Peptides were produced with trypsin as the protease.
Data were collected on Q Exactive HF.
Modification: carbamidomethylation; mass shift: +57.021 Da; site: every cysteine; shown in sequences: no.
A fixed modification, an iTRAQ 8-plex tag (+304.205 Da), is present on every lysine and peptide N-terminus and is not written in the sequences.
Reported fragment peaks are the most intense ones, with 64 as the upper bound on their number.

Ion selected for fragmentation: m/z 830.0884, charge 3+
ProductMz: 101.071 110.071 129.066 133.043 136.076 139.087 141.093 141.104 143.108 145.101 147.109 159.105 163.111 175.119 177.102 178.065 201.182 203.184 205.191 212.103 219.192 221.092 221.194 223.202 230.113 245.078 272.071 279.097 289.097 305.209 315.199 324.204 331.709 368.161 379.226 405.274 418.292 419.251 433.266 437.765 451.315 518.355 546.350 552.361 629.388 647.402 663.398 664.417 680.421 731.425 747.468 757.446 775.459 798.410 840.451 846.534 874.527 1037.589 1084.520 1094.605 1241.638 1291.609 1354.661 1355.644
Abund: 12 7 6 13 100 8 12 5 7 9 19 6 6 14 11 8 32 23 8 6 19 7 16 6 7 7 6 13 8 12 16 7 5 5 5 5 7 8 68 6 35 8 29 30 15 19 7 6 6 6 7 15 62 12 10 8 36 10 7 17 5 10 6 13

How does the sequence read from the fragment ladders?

A neutral mass of 2487.243 Da follows from the precursor at m/z 830.0884 with charge 3+.

y ladder from the C-terminus, baseline water + proton = 19.018:
y1 451.315: +432.297 = K(+304.21)
y2 552.361: +101.046 = T
y3 680.421: +128.060 = Q
y4 840.451: +160.030 = C(+57.02)
y6 1084.520: +244.069 = possibly D + E, or M(+15.99) + P
Whole peptide (MH+) minus the last y ion: 1403.73 = a gap that this step does not resolve

The b series goes from the N-terminus, and its starting value is a proton (1.007):
b1 433.266: +432.259 = Q with the terminal +304.21
b2 546.350: +113.084 = L/I
b3 647.402: +101.052 = T
b4 775.459: +128.057 = Q
b5 874.527: +99.068 = V
b6 1037.589: +163.062 = Y
b7 1094.605: +57.016 = G

Joining the ladders at b 1094.605 and y 1084.520: 310.13 = possibly F + Y

Together the steps give QLTQVYG[310.13 Da][244.069 Da]CQTK, with each open stretch written as its mass. L stands for leucine or isoleucine, which have the same mass.

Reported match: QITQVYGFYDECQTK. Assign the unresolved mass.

310.13 Da is FY, whose residues add up to 310.132.
244.069 Da is DE, whose residues add up to 244.070.
The peptide's calculated mass is 2487.257 Da.

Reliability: 99%
Matched peaks: 451.315 y1, 552.361 y2, 680.421 y3, 840.451 y4, 1084.520 y6, 433.266 b1, 546.350 b2, 647.402 b3, 775.459 b4, 874.527 b5, 1037.589 b6, 1094.605 b7, 663.398 y3-NH3, 331.709 y3-H2O++, 629.388 b3-H2O, 757.446 b4-H2O, 405.274 a1, 518.355 a2, 747.468 a4, 846.534 a5, 212.103 int(TQ-H2O), 221.092 int(YG), 230.113 int(TQ), 279.097 int(YD), 289.097 int(CQ), 368.161 int(YGF), 101.071 imm(Q), 133.043 imm(C(cam)), 136.076 imm(Y), 305.209 whole tag